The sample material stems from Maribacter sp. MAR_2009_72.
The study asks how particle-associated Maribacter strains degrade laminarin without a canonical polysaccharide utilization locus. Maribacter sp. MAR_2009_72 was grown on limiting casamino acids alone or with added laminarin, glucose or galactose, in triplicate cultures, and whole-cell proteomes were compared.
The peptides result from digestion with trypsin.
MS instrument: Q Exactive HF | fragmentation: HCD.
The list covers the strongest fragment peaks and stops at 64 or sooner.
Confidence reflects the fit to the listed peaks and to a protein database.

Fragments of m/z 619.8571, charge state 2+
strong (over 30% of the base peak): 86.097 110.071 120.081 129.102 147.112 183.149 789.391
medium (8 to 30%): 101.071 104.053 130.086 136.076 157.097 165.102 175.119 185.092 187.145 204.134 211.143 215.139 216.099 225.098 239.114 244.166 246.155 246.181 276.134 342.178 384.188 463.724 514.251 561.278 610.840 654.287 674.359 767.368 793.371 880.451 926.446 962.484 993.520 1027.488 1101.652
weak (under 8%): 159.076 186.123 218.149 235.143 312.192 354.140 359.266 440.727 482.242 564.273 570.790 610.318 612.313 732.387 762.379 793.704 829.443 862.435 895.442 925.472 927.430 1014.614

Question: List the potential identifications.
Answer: {"HSSEVNLLLVK": 0.99}

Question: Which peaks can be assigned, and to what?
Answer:
ion	m/z
imm L/I	86.097
imm H	110.071
y1-H2O	129.102
y1-NH3	130.086
y1	147.112
b2	225.098
y2	246.181
y3	359.266
b7++	384.188
b8++	440.727
b6	654.287
b7	767.368
b8-H2O	862.435
b8	880.451
y9	1014.614
y10	1101.652

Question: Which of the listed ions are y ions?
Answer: y1, y2, y3, y9 and y10.